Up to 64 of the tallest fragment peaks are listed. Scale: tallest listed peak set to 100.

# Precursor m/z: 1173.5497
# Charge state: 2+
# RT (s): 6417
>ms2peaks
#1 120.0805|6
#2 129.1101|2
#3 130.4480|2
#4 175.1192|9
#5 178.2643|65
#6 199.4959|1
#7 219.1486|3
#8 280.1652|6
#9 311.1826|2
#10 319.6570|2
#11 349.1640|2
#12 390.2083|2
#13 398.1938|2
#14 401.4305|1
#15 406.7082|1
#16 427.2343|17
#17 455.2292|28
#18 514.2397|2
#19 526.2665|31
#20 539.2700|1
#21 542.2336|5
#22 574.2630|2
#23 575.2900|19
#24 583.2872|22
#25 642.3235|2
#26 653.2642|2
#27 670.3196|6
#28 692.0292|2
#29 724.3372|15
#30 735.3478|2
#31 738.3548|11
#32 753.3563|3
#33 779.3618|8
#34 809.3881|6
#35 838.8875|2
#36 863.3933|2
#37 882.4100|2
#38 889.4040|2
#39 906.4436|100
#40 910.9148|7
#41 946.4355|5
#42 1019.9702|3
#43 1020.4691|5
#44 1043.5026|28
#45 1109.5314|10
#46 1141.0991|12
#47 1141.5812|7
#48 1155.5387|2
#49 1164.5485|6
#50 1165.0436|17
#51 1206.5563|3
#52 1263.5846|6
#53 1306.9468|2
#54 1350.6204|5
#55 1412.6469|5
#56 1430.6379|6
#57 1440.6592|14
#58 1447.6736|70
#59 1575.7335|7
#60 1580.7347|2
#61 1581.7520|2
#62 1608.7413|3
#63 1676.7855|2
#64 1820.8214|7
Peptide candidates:
1. [-17.0265]-QPVFAGSTQPSGYHPAYGQSQR: 0.99
PTMs: cyclisation to pyroglutamate on the N-terminus; Mass error: +1.0 ppm; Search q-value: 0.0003; Protein: Hypothetical conserved protein (RHE_CH03022, Q2K5U7); Location: 57-78; Protein's organism: Rhizobium etli; Residues whose order the peaks leave open: Q1-V3, G18-Q19, S20-Q21
What each peak is: 906.4436 -> y8 | 1447.6736 -> y13 | 526.2665 -> b5 | 455.2292 -> b4 | 1043.5026 -> y9 | 583.2872 -> b6 | 575.2900 -> y5 | 427.2343 -> a4 | 1165.0436 -> precursor-NH3^2+ | 724.3372 -> y13^2+ | 1440.6592 -> b14 | 738.3548 -> y6 | 1109.5314 -> y21-NH3^2+ | 175.1192 -> y1 | 779.3618 -> y14-H2O^2+ | 1575.7335 -> y14 | 910.9148 -> y17^2+ | 1820.8214 -> y17 | 280.1652 -> a3 | 1164.5485 -> precursor-H2O^2+ | 809.3881 -> y7 | 120.0805 -> imm. F | 670.3196 -> b7 | 1263.5846 -> y11 | 1430.6379 -> y13-NH3 | 946.4355 -> y18^2+ | 542.2336 -> PSGYH internal | 1020.4691 -> y19^2+ 13C | 1350.6204 -> y12 | 1019.9702 -> y19^2+ | 1608.7413 -> b16 | 753.3563 -> b8-H2O | 1206.5563 -> y10 | 1676.7855 -> y15 | 838.8875 -> y15^2+ | 390.2083 -> y3 | 642.3235 -> a7 | 882.4100 -> y16^2+

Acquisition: The sample was obtained from Rhizobium etli CFN 42. Conditions of this sample: strain: CFN42; material: free-living cells; setting: free-living culture; time: 6 h growth; medium: minimal medium with ammonium chloride and succinate. Cleavage enzyme: trypsin. Instrument = LTQ; fragmentation = HCD.